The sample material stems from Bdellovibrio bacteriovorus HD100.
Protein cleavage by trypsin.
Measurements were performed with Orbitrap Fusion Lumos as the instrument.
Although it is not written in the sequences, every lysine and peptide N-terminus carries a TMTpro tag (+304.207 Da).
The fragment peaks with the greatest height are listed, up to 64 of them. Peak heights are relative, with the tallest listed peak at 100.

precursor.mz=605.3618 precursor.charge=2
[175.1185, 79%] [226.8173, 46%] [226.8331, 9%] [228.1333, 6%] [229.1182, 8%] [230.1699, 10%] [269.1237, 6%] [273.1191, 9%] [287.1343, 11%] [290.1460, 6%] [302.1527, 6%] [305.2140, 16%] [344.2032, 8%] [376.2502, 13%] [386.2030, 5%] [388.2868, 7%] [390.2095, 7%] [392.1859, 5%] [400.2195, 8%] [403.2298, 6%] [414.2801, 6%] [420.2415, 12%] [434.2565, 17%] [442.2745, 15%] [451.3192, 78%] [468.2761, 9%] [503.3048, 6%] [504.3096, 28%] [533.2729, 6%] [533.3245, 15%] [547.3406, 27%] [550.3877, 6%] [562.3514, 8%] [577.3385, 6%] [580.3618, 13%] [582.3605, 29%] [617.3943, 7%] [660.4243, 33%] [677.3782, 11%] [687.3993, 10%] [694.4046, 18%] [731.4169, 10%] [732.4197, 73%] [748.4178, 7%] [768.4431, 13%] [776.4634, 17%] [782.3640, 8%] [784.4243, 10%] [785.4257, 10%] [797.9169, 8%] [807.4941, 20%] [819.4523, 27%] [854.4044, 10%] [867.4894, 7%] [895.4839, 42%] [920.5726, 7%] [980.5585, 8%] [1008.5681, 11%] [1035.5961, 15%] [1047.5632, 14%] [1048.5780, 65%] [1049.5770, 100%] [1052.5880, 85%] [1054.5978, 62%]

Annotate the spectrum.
{"175.1185": "y1", "290.1460": "y2", "403.2298": "y3", "776.4634": "y6", "434.2565": "b1", "547.3406": "b2", "660.4243": "b3", "807.4941": "b4", "920.5726": "b5", "1035.5961": "b6", "273.1191": "y2-NH3", "386.2030": "y3-NH3", "533.2729": "y4-NH3", "305.2140": "intact tag"}

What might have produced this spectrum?
EIIFLDR (prob. 0.99)
Another precursor seems to contribute: AQLDYLINEK/3 at m/z 605.69, with y1 451.3192, b2 504.3096, y2 580.3618, b3 617.3943, y3 694.4046, b4 732.4197, b5 895.4839, b6 1008.5681